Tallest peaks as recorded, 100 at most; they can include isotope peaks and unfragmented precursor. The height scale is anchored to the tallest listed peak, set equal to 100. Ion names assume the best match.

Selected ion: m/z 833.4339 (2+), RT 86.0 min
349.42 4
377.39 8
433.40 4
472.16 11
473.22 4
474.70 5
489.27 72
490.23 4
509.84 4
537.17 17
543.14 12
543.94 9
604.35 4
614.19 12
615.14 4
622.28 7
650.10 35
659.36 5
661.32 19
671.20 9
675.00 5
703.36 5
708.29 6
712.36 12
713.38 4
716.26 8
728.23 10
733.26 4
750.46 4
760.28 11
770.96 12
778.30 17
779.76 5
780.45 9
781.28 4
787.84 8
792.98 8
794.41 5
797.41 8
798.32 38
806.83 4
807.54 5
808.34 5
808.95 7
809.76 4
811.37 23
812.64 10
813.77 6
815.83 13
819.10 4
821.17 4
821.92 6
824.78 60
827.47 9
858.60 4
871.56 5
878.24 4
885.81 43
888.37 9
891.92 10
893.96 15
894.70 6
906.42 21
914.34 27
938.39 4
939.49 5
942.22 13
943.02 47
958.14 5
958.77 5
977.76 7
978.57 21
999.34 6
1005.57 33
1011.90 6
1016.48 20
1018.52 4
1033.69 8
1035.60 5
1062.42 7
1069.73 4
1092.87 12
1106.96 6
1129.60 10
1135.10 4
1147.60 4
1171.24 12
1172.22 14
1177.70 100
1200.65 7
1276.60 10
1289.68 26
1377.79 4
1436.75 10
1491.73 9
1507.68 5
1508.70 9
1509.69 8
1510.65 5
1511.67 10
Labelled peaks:
489.27 → y4
604.35 → y5
661.32 → y6
1016.48 → y9
1129.60 → y10
1289.68 → y11
377.39 → b1
537.17 → b2
650.10 → b3
778.30 → b4
906.42 → b5
1005.57 → b6
1062.42 → b7
1177.70 → b8
1276.60 → b9
1377.79 → b10
1491.73 → b11
472.16 → y4-NH3
622.28 → a3
750.46 → a4
760.28 → y7 or b4-H2O
888.37 → y8 or b5-H2O
824.78 → precursor-H2O 2+
473.22 → y4-NH3 iso1
490.23 → y4 iso1
Proposed peptide: (tmt)-FC(cam)IQQVGDVTNR (very high)
Modifications: a TMT 6/10/11-plex tag on the N-terminus and carbamidomethylation on C2
Chemical formula: C68[13C]4H117N20[15N]O22S
Precursor error: +1.5 ppm
Backbone bonds with an ion: 11 of 11
Protein match: Receptor-type tyrosine-protein phosphatase alpha (Ptpra, P18052)
Protein's organism: Mus musculus
Order not shown by the fragments: none

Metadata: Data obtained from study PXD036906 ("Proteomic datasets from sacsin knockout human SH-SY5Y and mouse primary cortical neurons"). The material is from Mus musculus. Protease: trypsin. The fragmentation method was CID. Expect fragment mass errors of up to 0.5 m/z.